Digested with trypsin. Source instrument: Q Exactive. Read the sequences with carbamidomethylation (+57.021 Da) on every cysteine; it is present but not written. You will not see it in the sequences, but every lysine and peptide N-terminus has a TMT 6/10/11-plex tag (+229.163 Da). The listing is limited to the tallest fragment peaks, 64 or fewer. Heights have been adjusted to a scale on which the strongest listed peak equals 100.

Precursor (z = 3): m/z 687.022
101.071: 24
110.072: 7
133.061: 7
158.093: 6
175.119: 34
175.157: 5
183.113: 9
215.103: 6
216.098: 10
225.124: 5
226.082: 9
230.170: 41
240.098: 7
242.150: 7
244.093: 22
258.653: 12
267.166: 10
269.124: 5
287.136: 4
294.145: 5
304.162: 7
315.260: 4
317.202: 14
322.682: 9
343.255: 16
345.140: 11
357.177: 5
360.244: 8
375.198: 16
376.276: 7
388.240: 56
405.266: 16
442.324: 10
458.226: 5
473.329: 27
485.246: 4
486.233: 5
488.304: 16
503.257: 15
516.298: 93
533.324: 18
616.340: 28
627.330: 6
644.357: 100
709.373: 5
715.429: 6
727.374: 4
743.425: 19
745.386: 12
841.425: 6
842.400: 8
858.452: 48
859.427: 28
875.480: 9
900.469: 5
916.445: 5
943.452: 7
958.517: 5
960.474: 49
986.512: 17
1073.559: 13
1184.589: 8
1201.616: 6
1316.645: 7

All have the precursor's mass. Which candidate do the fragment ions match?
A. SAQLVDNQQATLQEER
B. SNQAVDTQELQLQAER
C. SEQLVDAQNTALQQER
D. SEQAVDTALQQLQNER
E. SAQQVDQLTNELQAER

(E)
Count the b and y ions that match: 5 for A, 8 for B, 3 for C, 5 for D and 18 for E.

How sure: 99%
Ion assignments:
m/z 175.119: y1
m/z 304.162: y2
m/z 375.198: y3
m/z 503.257: y4
m/z 616.340: y5
m/z 745.386: y6
m/z 859.427: y7
m/z 960.474: y8
m/z 1073.559: y9
m/z 1201.616: y10
m/z 1316.645: y11
m/z 317.202: b1
m/z 388.240: b2
m/z 516.298: b3
m/z 644.357: b4
m/z 743.425: b5
m/z 858.452: b6
m/z 986.512: b7
m/z 158.093: y1-NH3
m/z 287.136: y2-NH3
m/z 485.246: y4-H2O
m/z 486.233: y4-NH3
m/z 727.374: y6-H2O
m/z 842.400: y7-NH3
m/z 943.452: y8-NH3
m/z 1184.589: y10-NH3
m/z 627.330: b4-NH3
m/z 841.425: b6-NH3
m/z 360.244: a2
m/z 488.304: a3
m/z 715.429: a5
m/z 958.517: a7
m/z 215.103: int(VD)
m/z 216.098: int(TN)
m/z 242.150: int(QL)
m/z 244.093: int(DQ)
m/z 345.140: int(TNE)
m/z 357.177: int(DQL)
m/z 458.226: int(DQLT)
m/z 101.071: imm. Q
m/z 230.170: intact tag